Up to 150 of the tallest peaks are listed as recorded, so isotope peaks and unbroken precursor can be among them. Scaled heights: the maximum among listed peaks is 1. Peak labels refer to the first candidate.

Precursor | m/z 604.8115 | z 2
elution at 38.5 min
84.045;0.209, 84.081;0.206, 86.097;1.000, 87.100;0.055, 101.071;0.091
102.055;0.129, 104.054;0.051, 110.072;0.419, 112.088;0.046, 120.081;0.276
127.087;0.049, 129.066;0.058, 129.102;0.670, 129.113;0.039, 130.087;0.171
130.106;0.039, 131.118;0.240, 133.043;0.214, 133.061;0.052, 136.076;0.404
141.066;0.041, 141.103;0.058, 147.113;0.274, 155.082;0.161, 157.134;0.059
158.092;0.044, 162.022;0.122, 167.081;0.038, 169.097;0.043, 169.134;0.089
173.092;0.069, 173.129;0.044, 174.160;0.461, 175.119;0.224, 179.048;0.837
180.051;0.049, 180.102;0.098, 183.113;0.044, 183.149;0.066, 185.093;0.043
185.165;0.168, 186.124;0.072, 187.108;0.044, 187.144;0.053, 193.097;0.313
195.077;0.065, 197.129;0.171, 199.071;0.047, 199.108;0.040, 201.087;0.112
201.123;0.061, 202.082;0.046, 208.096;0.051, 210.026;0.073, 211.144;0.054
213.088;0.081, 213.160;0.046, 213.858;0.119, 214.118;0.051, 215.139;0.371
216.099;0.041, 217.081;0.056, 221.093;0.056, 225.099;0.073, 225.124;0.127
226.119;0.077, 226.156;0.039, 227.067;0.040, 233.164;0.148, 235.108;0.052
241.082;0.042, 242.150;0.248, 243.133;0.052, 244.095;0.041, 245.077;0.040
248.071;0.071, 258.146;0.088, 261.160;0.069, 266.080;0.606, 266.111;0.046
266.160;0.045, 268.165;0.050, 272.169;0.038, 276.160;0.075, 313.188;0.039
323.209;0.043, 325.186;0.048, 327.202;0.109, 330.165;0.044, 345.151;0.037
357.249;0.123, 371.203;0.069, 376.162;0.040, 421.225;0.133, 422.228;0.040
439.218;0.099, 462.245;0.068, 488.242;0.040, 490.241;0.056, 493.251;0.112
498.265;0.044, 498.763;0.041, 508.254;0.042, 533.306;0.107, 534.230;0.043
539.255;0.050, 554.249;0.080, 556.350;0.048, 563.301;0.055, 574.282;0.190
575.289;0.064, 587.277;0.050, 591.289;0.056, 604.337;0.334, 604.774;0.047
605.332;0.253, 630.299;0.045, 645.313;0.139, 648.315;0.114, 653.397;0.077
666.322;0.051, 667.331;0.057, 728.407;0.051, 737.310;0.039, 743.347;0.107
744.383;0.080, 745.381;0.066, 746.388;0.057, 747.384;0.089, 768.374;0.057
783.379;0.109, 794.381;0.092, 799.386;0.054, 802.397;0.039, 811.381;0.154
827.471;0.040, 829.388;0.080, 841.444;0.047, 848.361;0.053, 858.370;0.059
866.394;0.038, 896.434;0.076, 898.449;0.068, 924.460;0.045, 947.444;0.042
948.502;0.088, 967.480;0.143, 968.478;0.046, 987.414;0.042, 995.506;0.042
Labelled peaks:
86.10  imm. L/I
129.10  y1-H2O
136.08  imm. Y
147.11  y1
242.15  b2
84.05  imm. E-H2O
84.08  imm. K-NH3
130.09  y1-NH3
967.48  y9
102.06  imm. E
225.12  b2-NH3
439.22  y3
101.07  imm. Q
258.15  y2-H2O
554.25  y4
896.43  y8
276.16  y2
768.37  y6
667.33  y5
87.10  imm. L/I iso1
539.26  y10-H2O 2+
968.48  y9 iso1
330.17  internal TLD
313.19  b3
130.11  y1-H2O iso1
Proposed peptides: {"LQAGATLDYEK": "99%"}
Modifications: none | Precursor error: -0.0 ppm | Explained intensity: 27% | Bonds covered: 8 of 10 | Taxon: Mus musculus | Measured neutral mass: 1207.608 Da | Order not fixed by the main ion series: L1-Q2, G4-A5

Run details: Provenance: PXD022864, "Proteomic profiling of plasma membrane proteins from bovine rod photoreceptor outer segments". Organisms in this study: Bos taurus and Mus musculus. The proteins were cleaved with trypsin. How were the spectra acquired? On Q Exactive HF, using HCD.